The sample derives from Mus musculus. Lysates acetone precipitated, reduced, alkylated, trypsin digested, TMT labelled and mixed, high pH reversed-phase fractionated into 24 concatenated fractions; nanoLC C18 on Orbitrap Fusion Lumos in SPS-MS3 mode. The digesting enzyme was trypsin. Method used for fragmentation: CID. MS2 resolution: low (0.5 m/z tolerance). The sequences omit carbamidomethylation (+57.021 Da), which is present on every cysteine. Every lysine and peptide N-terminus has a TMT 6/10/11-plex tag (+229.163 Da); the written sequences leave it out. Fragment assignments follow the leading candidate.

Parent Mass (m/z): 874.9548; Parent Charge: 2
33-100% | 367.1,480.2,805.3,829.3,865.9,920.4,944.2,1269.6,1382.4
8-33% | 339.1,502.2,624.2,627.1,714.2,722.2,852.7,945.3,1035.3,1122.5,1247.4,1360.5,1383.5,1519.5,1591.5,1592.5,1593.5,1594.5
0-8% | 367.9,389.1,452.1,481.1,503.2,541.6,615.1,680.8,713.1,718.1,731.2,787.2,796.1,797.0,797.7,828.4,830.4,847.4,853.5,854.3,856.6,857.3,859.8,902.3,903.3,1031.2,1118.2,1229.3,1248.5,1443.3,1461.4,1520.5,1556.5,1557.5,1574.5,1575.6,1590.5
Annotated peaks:
389.1,y3
502.2,y4
718.1,y6
805.3,y7
920.4,y8
1035.3,y9
1122.5,y10
1269.6,y11
1382.4,y12
367.1,b1
480.2,b2
627.1,b3
714.2,b4
829.3,b5
944.2,b6
1031.2,b7
1118.2,b8
1247.4,b9
624.2,b9(2+)
1360.5,b10
1461.4,b11
1574.5,b12
787.2,y7-H2O
902.3,y8-H2O
1229.3,b9-H2O
722.2,b11-H2O(2+)
339.1,a1
452.1,a2
865.9,precursor-H2O(2+)
367.9,b1+i
481.1,b2+i
503.2,y4+i
830.4,b5+i
945.3,b6+i
1248.5,b9+i
1383.5,y12+i
1575.6,b12+i
Putative peptide: HIFSDDSSELTIR
Probability correct: 0.99
Other contenders: none
PTMs: only the fixed ones; Molecular formula: C73[13C]4H122N19[15N]O26; Calculated mass: 1747.8944 Da; Matched intensity: 83%; Protein: Neural cell adhesion molecule 1 (Ncam1, P13595); Protein's organism: Mus musculus; Neutral mass: 1747.895 Da